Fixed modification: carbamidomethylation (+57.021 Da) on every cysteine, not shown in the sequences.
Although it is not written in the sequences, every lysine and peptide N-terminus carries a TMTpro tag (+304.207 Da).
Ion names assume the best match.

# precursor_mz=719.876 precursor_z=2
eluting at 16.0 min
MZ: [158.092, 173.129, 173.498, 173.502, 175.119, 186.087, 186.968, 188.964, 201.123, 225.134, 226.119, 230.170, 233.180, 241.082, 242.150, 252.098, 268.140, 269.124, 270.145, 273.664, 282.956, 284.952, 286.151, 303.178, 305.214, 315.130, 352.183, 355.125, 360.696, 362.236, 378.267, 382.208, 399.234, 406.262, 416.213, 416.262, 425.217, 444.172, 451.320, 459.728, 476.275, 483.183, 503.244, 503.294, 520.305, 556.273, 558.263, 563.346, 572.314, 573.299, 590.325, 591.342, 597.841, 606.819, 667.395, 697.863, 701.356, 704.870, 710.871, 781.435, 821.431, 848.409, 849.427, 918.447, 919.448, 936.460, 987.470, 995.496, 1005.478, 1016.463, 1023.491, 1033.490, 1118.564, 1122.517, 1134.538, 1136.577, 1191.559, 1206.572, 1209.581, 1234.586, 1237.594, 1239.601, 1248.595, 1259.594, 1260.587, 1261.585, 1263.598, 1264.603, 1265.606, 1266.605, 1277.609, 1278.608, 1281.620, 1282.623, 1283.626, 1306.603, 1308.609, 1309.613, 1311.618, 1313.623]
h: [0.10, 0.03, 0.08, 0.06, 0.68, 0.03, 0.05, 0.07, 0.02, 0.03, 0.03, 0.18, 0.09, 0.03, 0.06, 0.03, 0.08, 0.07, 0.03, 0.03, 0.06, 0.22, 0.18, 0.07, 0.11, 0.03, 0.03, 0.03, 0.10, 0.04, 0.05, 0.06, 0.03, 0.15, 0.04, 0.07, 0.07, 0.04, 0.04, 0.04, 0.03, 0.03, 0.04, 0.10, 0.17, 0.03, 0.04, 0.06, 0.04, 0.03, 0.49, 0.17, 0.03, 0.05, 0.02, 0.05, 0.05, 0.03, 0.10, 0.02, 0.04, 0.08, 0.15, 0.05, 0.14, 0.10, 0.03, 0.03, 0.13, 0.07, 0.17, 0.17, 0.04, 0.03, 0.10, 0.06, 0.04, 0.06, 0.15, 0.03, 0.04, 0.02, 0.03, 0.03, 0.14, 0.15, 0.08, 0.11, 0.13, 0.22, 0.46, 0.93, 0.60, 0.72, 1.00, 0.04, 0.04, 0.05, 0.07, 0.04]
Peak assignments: 158.092 y1-NH3+ | 175.119 y1+ | 286.151 y2-NH3+ | 303.178 y2+ | 305.214 whole tag | 315.130 NAE internal | 378.267 a1+ | 399.234 y3-NH3+ | 406.262 b1+ | 416.213 SSLQ internal | 416.262 y3+ | 444.172 NAEE internal | 503.294 y4+ | 520.305 b2+ | 563.346 a3+ | 572.314 y5-H2O+ | 573.299 y5-NH3+ | 590.325 y5+ | 591.342 b3+ | 701.356 y6-H2O+ | 710.871 prec-H2O++ | 821.431 a5+ | 848.409 y7+ | 849.427 b5+ | 918.447 b6-H2O+ | 919.448 y8+ | 936.460 b6+ | 995.496 a7+ | 1005.478 b7-H2O+ | 1016.463 y9-NH3+ | 1023.491 b7+ | 1033.490 y9+ | 1118.564 b8-H2O+ | 1136.577 b8+
Candidate: TNAEESSLQR (99%)
PTMs: only the fixed ones
Explained intensity: 35%
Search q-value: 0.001
Taxon: Rattus norvegicus
Measured neutral mass: 1437.737 Da
Order not fixed by the main ion series: none

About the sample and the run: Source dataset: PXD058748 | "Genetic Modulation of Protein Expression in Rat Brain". The analysed material came from Rattus norvegicus. Sample conditions: material: whole brain. Digest: trypsin. Recorded with HCD fragmentation (instrument: Orbitrap Fusion).